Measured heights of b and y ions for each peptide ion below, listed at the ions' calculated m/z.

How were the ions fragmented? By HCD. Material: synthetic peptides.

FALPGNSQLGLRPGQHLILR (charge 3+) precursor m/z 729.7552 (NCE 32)
175.119 / 10 = y1, 219.113 / 32 = b2, 332.197 / 2 = b3
686.930 / 9 = y12(2+), 750.960 / 5 = y13(2+), 794.476 / 7 = y14(2+)
851.497 / 8 = y15(2+), 880.008 / 23 = y16(2+), 928.534 / 100 = y17(2+)
933.563 / 3 = y8, 985.076 / 6 = y18(2+), 1020.595 / 3 = y19(2+)

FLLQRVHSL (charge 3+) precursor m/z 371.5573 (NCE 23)
110.071 / 2 = Imm-H, 132.102 / 10 = y1, 219.134 / 10 = y2
261.160 / 7 = b2, 356.193 / 2 = y3, 370.214 / 13 = y6(2+)
426.756 / 100 = y7(2+), 447.769 / 2 = b7(2+), 483.298 / 61 = y8(2+)
491.285 / 2 = b8(2+), 611.362 / 3 = y5, 658.404 / 1 = b5
739.421 / 10 = y6, 757.472 / 1 = b6, 852.505 / 1 = y7

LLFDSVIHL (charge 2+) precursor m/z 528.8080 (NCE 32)
132.102 / 2 = y1, 227.175 / 44 = b2, 269.161 / 100 = y2
382.245 / 26 = y3, 415.724 / 3 = y7(2+), 481.313 / 3 = y4
568.345 / 23 = y5, 683.372 / 32 = y6, 830.441 / 93 = y7
925.514 / 2 = b8, 943.525 / 16 = y8

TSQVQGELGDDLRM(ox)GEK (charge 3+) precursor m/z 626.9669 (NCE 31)
147.113 / 8 = y1, 189.087 / 20 = b2, 317.146 / 22 = b3
333.177 / 2 = y3, 375.202 / 11 = y6(2+), 416.214 / 14 = b4
432.716 / 2 = y7(2+), 480.212 / 2 = y4, 518.740 / 16 = y9(2+)
544.273 / 2 = b5, 575.282 / 23 = y10(2+), 636.313 / 27 = y5
639.803 / 13 = y11(2+), 668.314 / 100 = y12(2+), 700.344 / 19 = b13(2+)
732.343 / 88 = y13(2+), 749.397 / 12 = y6, 781.878 / 88 = y14(2+)
845.907 / 23 = y15(2+), 864.424 / 5 = y7, 889.423 / 7 = y16(2+)
1036.473 / 14 = y9, 1149.557 / 7 = y10, 1335.621 / 7 = y12

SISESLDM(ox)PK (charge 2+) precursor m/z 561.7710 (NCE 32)
147.113 / 65 = y1, 201.123 / 91 = b2, 244.166 / 26 = y2
391.201 / 18 = y3, 417.198 / 6 = b4, 461.713 / 6 = y8(2+)
506.228 / 24 = y4, 617.314 / 12 = b6, 619.312 / 19 = y5
706.344 / 53 = y6, 732.341 / 9 = b7, 835.387 / 15 = y7
922.419 / 100 = y8

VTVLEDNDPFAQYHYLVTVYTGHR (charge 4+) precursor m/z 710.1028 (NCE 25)
175.119 / 9 = y1, 201.123 / 58 = b2, 317.159 / 13 = y5(2+)
413.276 / 12 = b4, 470.247 / 12 = y4, 633.310 / 51 = y5
651.332 / 32 = y16(3+), 727.689 / 9 = y18(3+), 766.031 / 38 = y19(3+)
809.045 / 66 = y20(3+), 818.915 / 10 = y13(2+), 833.426 / 12 = y7
846.740 / 100 = y21(3+), 854.434 / 15 = y14(2+), 879.763 / 51 = y22(3+)
927.968 / 12 = y15(2+), 976.494 / 88 = y16(2+), 1148.543 / 12 = y19(2+)

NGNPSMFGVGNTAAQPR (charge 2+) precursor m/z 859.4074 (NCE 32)
172.072 / 25 = b2, 175.119 / 5 = y1, 272.172 / 38 = y2
286.115 / 30 = b3, 400.230 / 12 = y3, 470.199 / 2 = b5
471.267 / 13 = y4, 542.305 / 12 = y5, 559.291 / 2 = y11(2+)
624.811 / 1 = y12(2+), 643.352 / 13 = y6, 716.854 / 27 = y14(2+)
748.308 / 5 = b7, 757.395 / 13 = y7, 814.417 / 95 = y8
904.398 / 3 = b9, 913.485 / 20 = y9, 970.506 / 100 = y10
1117.575 / 82 = y11, 1248.615 / 29 = y12, 1335.647 / 16 = y13
1432.700 / 52 = y14

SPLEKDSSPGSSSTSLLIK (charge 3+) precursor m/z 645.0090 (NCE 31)
147.113 / 40 = y1, 185.092 / 43 = b2, 260.197 / 29 = y2
298.176 / 18 = b3, 335.674 / 1 = b6(2+), 337.726 / 1 = y6(2+)
373.281 / 18 = y3, 379.190 / 4 = b7(2+), 422.706 / 3 = b8(2+)
427.219 / 28 = b4, 471.232 / 3 = b9(2+), 486.365 / 8 = y4
499.743 / 11 = b10(2+), 543.259 / 7 = b11(2+), 545.311 / 100 = y11(2+)
573.397 / 23 = y5, 586.775 / 2 = b12(2+), 588.827 / 4 = y12(2+)
670.341 / 12 = b6, 674.445 / 34 = y6, 753.904 / 8 = y15(2+)
757.373 / 19 = b7, 761.477 / 54 = y7, 818.425 / 7 = y16(2+)
837.415 / 3 = b17(2+), 844.405 / 43 = b8, 848.509 / 50 = y8
874.967 / 11 = y17(2+), 923.494 / 1 = y18(2+), 935.541 / 32 = y9
992.562 / 50 = y10, 998.479 / 8 = b10, 1085.511 / 4 = b11
1089.615 / 20 = y11, 1176.647 / 1 = y12, 1378.706 / 2 = y14